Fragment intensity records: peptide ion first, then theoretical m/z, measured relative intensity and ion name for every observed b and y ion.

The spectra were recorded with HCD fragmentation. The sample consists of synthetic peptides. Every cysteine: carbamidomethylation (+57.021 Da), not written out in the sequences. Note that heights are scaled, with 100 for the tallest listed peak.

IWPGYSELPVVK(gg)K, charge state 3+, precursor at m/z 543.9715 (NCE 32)
peak 684.440 100 "y(5)", peak 342.724 48 "y(5)^2", peak 488.319 31 "y(3)", peak 389.251 24 "y(2)", peak 665.872 23 "y(11)^2", peak 300.171 21 "b(2)", peak 587.388 17 "y(4)", peak 833.383 13 "b(7)",
peak 797.524 10 "y(6)", peak 1013.599 8 "y(8)", peak 147.113 7 "y(1)", peak 704.340 4 "b(6)", peak 926.567 4 "y(7)", peak 1233.684 4 "y(10)", peak 617.308 3 "b(5)", peak 946.467 2 "b(8)",
peak 1176.662 2 "y(9)"

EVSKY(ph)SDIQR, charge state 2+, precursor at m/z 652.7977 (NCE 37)
peak 861.350 100 "y(6)", peak 538.742 66 "y(8)^2", peak 416.262 56 "y(3)", peak 618.321 55 "y(5)", peak 1076.477 46 "y(8)", peak 495.226 36 "y(7)^2", peak 175.119 30 "y(1)", peak 989.445 17 "y(7)",
peak 303.178 15 "y(2)", peak 531.289 14 "y(4)", peak 229.118 8 "b(2)", peak 588.276 4 "y(9)^2", peak 687.275 4 "b(5)", peak 774.307 4 "b(6)", peak 316.150 2 "b(3)", peak 889.334 2 "b(7)"

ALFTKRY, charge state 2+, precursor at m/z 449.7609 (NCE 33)
peak 714.393 100 "y(5)", peak 567.325 60 "y(4)", peak 357.700 36 "y(5)^2", peak 466.277 19 "y(3)", peak 182.081 18 "y(1)", peak 185.128 18 "b(2)", peak 414.242 14 "y(6)^2", peak 338.182 6 "y(2)",
peak 827.477 5 "y(6)", peak 284.166 4 "y(4)^2", peak 332.197 1 "b(3)"

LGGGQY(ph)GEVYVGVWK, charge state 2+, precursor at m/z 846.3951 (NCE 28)
peak 489.282 100 "y(4)", peak 333.192 87 "y(2)", peak 751.414 83 "y(6)", peak 1036.546 70 "y(9)", peak 1279.576 59 "y(10)", peak 588.350 42 "y(5)", peak 850.482 39 "y(7)", peak 789.853 21 "y(14)^2",
peak 941.376 20 "b(9)", peak 704.321 18 "y(11)^2", peak 761.342 17 "y(13)^2", peak 147.113 16 "y(1)", peak 656.244 16 "b(6)", peak 732.832 16 "y(12)^2", peak 842.308 15 "b(8)", peak 1104.440 14 "b(10)",
peak 1203.508 14 "b(11)", peak 1359.598 14 "b(13)", peak 413.214 13 "b(5)", peak 432.261 12 "y(3)", peak 979.525 11 "y(8)", peak 1260.530 11 "b(12)", peak 1578.699 5 "y(14)", peak 171.113 4 "b(2)",
peak 228.134 4 "b(3)", peak 285.156 4 "b(4)", peak 1521.677 4 "y(13)", peak 713.265 2 "b(7)", peak 1464.656 1 "y(12)"

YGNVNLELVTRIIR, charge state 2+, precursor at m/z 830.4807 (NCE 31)
peak 175.119 100 "y(1)", peak 335.135 48 "b(3)", peak 1485.842 25 "b(13)", peak 870.588 17 "y(7)", peak 435.798 16 "y(7)^2", peak 434.203 11 "b(4)", peak 720.438 11 "y(12)^2", peak 221.092 10 "b(2)",
peak 401.287 10 "y(3)", peak 999.631 10 "y(8)", peak 288.203 9 "y(2)", peak 661.330 9 "b(6)", peak 663.417 9 "y(11)^2", peak 613.883 8 "y(10)^2", peak 748.949 8 "y(13)^2", peak 548.246 7 "b(5)",
peak 790.373 7 "b(7)", peak 1226.758 7 "y(10)", peak 556.861 6 "y(9)^2", peak 630.341 5 "b(11)^2", peak 658.436 5 "y(5)", peak 1259.674 5 "b(11)", peak 757.504 4 "y(6)", peak 1112.715 3 "y(9)",
peak 500.319 2 "y(8)^2", peak 686.883 2 "b(12)^2", peak 743.425 2 "b(13)^2", peak 903.457 2 "b(8)"

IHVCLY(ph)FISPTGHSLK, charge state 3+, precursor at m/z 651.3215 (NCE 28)
peak 739.410 100 "y(7)", peak 826.442 94 "y(8)", peak 1013.431 88 "b(7)", peak 866.363 70 "b(6)", peak 370.208 61 "y(7)^2", peak 413.725 46 "y(8)^2", peak 251.150 25 "b(2)", peak 623.333 24 "b(5)",
peak 1126.516 24 "b(8)", peak 642.357 23 "y(6)", peak 919.937 23 "y(15)^2", peak 433.685 20 "b(6)^2", peak 147.113 17 "y(1)", peak 607.277 16 "b(9)^2", peak 939.526 15 "y(9)", peak 851.407 14 "y(14)^2",
peak 541.309 13 "y(5)", peak 350.219 12 "b(3)", peak 347.229 5 "y(3)", peak 510.249 5 "b(4)", peak 801.873 5 "y(13)^2", peak 1213.547 5 "b(9)", peak 1086.594 4 "y(10)", peak 507.219 3 "b(7)^2"

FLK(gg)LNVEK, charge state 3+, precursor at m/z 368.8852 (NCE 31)
peak 602.351 100 "y(5)", peak 147.113 92 "y(1)", peak 489.267 87 "y(4)", peak 276.155 84 "y(2)", peak 375.224 70 "y(3)", peak 503.298 37 "b(3)", peak 261.160 35 "b(2)", peak 844.489 10 "y(6)",
peak 616.382 9 "b(4)", peak 252.152 6 "b(3)^2", peak 188.116 4 "y(3)^2", peak 422.748 4 "y(6)^2"